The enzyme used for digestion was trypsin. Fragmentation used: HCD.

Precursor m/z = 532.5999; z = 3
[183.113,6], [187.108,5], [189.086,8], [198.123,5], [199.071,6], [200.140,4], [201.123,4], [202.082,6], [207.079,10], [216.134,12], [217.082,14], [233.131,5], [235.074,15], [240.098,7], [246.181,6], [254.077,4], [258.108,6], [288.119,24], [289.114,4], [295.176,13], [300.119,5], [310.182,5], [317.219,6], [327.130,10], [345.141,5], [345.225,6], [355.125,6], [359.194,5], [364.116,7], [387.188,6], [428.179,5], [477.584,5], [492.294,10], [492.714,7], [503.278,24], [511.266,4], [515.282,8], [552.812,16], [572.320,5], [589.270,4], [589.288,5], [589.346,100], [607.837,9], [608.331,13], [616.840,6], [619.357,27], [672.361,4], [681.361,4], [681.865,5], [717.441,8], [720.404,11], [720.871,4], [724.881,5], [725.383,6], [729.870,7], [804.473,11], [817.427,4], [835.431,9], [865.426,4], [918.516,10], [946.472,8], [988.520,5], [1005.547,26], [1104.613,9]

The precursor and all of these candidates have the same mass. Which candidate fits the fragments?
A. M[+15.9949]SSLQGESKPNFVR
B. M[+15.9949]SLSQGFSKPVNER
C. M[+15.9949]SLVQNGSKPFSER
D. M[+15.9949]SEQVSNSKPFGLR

Best fit: D
Count of matched b and y ions: 3 for A, 3 for B, 4 for C and 16 for D.

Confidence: very strong
Peak labels:
589.346  y5+
1005.547  y9+
503.278  y9++
552.812  y10++
235.074  b2+
217.082  internal-SE
608.331  y11-NH3++
295.176  y5++
216.134  internal-SK
804.473  y7+
918.516  y8+
207.079  a2+
492.294  y4+
1104.613  y10+
607.837  y11-H2O++
189.086  internal-SE-CO
717.441  y6+
364.116  b3+
240.098  internal-EQ-H2O
199.071  internal-SE-H2O
725.383  y13++ isotope
202.082  internal-SN
616.840  y11++
345.225  y3+
258.108  internal-EQ
300.119  b3-CH4SO+
724.881  y13++
988.520  y9-NH3+
572.320  y5-NH3+
187.108  internal-VS
681.865  y12++ isotope
198.123  internal-SK-H2O
428.179  b4-CH4SO+
511.266  precursor-CH4SO+++
672.361  y12-H2O++
681.361  y12++
289.114  internal-SNS
Looks chimeric with: GATDTPAYLR [z=2] - b4+ 345.141, y5+ 619.357, y6+ 720.404, y7+ 835.431